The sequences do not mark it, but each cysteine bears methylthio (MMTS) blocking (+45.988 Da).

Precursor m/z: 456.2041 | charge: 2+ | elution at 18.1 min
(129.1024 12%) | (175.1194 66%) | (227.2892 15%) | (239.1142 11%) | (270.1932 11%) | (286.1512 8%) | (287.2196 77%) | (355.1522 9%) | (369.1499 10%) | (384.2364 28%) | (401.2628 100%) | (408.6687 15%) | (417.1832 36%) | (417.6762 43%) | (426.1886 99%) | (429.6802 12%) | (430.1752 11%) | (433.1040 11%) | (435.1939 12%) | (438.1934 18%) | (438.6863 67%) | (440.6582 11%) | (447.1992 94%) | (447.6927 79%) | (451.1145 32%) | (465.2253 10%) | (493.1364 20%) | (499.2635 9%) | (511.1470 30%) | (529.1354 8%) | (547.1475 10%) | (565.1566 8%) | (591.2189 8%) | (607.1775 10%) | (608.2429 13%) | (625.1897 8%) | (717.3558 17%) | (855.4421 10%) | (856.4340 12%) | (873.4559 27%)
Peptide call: RLNDAER with a calcium ion in place of two protons (+37.947 Da) (unlocalised) (good)
Measured neutral mass: 910.394 Da
Fragment ions:
175.1194	y1
270.1932	b2
286.1512	y2-18
369.1499	b6^2+
384.2364	b3
447.1992	prec-18^2+
447.6927	prec-17^2+
511.1470	y4-17
591.2189	b5-17
608.2429	b5
625.1897	y5-17

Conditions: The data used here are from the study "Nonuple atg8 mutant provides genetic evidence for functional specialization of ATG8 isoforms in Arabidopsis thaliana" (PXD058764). The sample under study is from Arabidopsis thaliana. Conditions of this sample: strain: Col-0; material: seedlings, 7-day-old; extract: streptavidin pull-down of biotinylated proteins, on-bead trypsin digest. The peptides come from proteins digested with trypsin. Fragmentation: HCD; instrument: Orbitrap Exploris 480.